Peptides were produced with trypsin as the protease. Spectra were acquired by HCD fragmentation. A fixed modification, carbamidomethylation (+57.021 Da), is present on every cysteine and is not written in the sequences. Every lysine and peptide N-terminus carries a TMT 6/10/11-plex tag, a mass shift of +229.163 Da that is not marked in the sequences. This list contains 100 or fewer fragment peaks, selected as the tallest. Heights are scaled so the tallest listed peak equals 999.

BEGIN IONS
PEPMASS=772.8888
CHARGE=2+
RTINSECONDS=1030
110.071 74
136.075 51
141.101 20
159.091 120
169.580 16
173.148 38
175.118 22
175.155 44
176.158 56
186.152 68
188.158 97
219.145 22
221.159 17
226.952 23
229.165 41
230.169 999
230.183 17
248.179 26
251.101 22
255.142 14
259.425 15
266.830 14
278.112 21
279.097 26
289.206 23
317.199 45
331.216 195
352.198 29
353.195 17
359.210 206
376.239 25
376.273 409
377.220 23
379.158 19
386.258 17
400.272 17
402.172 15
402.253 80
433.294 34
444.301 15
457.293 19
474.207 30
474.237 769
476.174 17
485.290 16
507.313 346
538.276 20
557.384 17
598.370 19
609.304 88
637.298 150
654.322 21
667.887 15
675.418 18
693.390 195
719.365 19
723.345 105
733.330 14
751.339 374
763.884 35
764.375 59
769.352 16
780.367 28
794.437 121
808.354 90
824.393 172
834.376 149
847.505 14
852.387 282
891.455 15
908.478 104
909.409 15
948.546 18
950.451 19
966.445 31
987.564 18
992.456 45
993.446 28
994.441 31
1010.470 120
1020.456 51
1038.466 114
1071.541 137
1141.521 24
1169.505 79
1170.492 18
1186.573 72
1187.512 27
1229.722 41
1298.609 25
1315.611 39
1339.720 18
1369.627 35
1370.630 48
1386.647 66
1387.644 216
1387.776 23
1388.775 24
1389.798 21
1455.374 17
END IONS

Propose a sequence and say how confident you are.
EDYNTWMK
Reliability: 0.99

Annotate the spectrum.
[(376.273, "y1"), (507.313, "y2"), (693.390, "y3"), (794.437, "y4"), (908.478, "y5"), (1071.541, "y6"), (1186.573, "y7"), (359.210, "b1"), (474.237, "b2"), (637.298, "b3"), (751.339, "b4"), (852.387, "b5"), (1038.466, "b6"), (1169.505, "b7"), (891.455, "y5-17"), (733.330, "b4-18"), (834.376, "b5-18"), (1020.456, "b6-18"), (331.216, "a1"), (609.304, "a3"), (723.345, "a4"), (824.393, "a5"), (1010.470, "a6"), (763.884, "precursor-18^2"), (764.375, "precursor-17^2"), (251.101, "int. DY-28"), (278.112, "int. YN"), (279.097, "int. DY"), (379.158, "int. YNT"), (402.172, "int. NTW"), (136.075, "immonium Y"), (159.091, "immonium W"), (230.169, "tag ion")]